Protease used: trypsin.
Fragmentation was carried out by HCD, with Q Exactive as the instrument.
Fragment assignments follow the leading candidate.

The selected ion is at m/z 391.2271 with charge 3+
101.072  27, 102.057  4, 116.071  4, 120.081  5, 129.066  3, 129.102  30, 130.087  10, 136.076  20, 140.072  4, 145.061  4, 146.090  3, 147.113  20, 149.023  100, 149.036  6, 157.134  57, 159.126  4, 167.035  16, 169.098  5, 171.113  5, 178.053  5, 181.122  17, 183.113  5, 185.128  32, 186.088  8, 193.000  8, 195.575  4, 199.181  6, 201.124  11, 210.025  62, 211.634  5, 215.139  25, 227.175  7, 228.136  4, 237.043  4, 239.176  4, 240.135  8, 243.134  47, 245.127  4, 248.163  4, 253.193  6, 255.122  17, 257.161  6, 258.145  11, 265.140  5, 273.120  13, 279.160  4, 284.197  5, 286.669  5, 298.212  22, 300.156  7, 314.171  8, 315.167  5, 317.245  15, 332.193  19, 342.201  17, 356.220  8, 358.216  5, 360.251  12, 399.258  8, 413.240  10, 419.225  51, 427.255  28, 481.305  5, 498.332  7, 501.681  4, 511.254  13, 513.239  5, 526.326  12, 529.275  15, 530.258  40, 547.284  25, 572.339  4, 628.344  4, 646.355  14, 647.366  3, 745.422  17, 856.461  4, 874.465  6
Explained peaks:
  147.113 y1
  332.193 y3
  419.225 y4
  547.284 y5
  646.355 y6
  745.422 y7
  874.465 y8
  185.128 b2
  298.212 b3
  427.255 b4
  526.326 b5
  129.102 y1-H2O
  130.087 y1-NH3
  257.161 y2-H2O
  258.145 y2-NH3
  315.167 y3-NH3
  529.275 y5-H2O
  530.258 y5-NH3
  265.140 y5-H2O++
  628.344 y6-H2O
  856.461 y8-H2O
  157.134 a2
  399.258 a4
  498.332 a5
  273.120 internal-QSG
  342.201 internal-LEV
  356.220 internal-LLE
  101.072 imm(Q)
  102.057 imm(E)
Top candidate: ALLEVVQSGQK - 99%
Modifications: none
Molecular formula: C51H90N14O17
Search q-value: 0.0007
Observed mass: 1170.659 Da
Order taken from the database: A1-L2, G9-Q10